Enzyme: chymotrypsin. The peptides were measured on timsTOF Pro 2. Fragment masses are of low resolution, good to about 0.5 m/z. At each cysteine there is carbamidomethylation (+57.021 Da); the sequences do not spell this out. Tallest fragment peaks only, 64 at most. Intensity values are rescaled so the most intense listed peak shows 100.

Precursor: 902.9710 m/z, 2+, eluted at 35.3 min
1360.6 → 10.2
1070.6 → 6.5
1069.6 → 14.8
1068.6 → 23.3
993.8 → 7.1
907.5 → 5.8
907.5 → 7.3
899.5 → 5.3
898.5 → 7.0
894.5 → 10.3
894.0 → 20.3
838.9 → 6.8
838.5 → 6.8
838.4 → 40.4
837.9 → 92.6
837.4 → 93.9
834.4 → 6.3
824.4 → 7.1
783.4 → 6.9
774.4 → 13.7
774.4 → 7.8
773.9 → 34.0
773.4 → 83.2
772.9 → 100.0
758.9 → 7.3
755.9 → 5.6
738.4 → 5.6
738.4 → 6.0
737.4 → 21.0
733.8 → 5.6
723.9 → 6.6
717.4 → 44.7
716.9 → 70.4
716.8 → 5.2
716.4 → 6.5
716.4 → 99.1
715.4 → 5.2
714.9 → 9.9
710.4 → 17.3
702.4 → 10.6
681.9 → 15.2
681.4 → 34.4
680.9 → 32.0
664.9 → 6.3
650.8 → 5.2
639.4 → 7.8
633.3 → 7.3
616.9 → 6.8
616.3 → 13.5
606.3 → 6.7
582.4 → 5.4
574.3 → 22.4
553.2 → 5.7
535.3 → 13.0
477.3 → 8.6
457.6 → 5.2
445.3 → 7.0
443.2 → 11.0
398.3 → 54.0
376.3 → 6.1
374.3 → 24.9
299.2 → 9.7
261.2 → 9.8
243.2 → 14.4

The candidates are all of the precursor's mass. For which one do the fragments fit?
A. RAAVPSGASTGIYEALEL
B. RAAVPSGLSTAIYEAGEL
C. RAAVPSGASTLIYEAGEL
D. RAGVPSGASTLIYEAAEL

Final answer: A, RAAVPSGASTGIYEALEL.

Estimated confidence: 99%
Fragment ions: 772.9 = b16²⁺, 716.4 = b15²⁺, 837.4 = b17²⁺, 398.3 = b4, 680.9 = b14²⁺, 374.3 = y3, 1068.6 = b12, 574.3 = y5, 737.4 = y6, 894.0 = precursor-H2O²⁺, 710.4 = b8, 1069.6 = b12 M+1, 243.2 = y2-H2O, 616.3 = b13²⁺, 1360.6 = b14, 261.2 = y2, 299.2 = b3, 477.3 = b5-H2O, 639.4 = b7, 907.5 = y8, 898.5 = b10, 445.3 = y4, 738.4 = y6 M+1, 582.4 = b6